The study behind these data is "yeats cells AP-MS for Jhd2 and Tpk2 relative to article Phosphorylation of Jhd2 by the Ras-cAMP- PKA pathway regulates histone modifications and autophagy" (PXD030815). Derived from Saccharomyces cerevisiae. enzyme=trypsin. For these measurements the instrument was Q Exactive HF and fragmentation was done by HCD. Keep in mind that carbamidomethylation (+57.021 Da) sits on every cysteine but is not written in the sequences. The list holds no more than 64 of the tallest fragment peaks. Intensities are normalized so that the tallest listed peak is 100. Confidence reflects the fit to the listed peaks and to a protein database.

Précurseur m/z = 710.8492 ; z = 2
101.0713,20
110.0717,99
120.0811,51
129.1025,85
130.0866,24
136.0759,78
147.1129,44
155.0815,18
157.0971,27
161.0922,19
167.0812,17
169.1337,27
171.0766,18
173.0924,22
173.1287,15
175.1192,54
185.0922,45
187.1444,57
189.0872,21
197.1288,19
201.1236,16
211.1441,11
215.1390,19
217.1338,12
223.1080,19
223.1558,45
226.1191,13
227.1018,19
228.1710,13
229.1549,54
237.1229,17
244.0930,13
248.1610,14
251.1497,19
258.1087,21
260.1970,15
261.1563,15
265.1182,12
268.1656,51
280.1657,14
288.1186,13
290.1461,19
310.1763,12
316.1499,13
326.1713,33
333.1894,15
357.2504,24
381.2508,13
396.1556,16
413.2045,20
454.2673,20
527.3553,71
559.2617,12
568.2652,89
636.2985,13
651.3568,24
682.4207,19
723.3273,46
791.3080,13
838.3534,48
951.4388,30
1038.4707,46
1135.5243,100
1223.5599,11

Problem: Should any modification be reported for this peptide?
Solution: No, there is none to report.

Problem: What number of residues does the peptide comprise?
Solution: It has 14 residues.

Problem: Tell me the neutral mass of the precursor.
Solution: By the relation M = (m/z − 1.00728) × 2, M is 1419.684 Da.

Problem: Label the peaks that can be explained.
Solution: y1 at 175.1192, y3 at 333.1894, y6 at 636.2985, y7 at 723.3273, y8 at 838.3534, y9 at 951.4388, y10 at 1038.4707, y11 at 1135.5243, y11++ at 568.2652, b2 at 173.0924, y11-H2O++ at 559.2617, b2-H2O at 155.0815, b3-H2O at 268.1656, internal SEA at 288.1186, internal SLD at 316.1499, internal PSLD at 413.2045

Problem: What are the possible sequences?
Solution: ATIPSLDSSSEASR, probability 0.99

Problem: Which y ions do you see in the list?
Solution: y1, y3, y6, y7, y8, y9, y10 and y11.

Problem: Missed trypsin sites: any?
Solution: None present.

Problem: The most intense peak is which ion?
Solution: The peak at m/z 1135.5243 belongs to y11, i.e. the last 11 residues (PSLDSSSEASR), charge 1+.

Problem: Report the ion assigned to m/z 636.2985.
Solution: Peak at m/z 636.2985, assigned y6: the last 6 residues (SSEASR), charge 1+.